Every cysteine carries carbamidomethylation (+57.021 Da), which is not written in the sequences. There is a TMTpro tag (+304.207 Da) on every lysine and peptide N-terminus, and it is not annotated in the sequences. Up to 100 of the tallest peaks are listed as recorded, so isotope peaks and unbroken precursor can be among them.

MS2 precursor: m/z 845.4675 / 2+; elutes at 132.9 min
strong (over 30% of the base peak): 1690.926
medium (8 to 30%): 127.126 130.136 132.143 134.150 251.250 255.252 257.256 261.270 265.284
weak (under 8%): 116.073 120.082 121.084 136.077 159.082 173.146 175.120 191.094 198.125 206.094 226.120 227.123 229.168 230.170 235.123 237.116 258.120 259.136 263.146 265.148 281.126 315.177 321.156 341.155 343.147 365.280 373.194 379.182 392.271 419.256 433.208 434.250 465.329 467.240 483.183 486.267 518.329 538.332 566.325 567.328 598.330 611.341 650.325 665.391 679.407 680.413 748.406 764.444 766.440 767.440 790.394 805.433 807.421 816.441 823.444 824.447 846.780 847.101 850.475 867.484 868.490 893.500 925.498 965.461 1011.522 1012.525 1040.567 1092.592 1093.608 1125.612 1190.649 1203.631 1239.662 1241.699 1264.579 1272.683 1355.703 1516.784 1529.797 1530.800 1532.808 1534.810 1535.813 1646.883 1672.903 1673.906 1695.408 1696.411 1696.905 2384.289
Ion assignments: 134.150: reporter ion; 130.136: reporter ion; 132.143: reporter ion; 127.126: reporter ion; 120.082: Imm-F; 175.120: y1; 136.077: Imm-Y; 867.484: b5; 679.407: b3; 566.325: b2; 823.444: y6; 419.256: b1; 868.490: b5+i; 766.440: b4; 121.084: Imm-F+i; 824.447: y6+i; 1239.662: b8; 680.413: b3+i; 1011.522: y8; 538.332: a2; 1092.592: b7; 598.330: y4; 567.328: b2+i; 767.440: b4+i; 321.156: y2-NH3
Hits:
* NFLSTPQFLYR (0.90)
Mods: only the fixed ones
Calculated mass: 1688.9211 Da
Mass error: -0.4 ppm
Backbone bonds with an ion: 8 of 10
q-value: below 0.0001
Protein match: Derlin (LOC103161457, A0A8C2QG81)
Position in protein: 200-210
Organism: Cricetulus griseus

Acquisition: The sample derives from Cricetulus griseus. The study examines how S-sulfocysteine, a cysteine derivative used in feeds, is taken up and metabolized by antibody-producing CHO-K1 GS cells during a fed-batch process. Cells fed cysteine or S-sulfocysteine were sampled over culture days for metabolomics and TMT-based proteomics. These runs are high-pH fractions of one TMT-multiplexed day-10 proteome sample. Digestion: trypsin. MS/MS acquired on timsTOF Pro.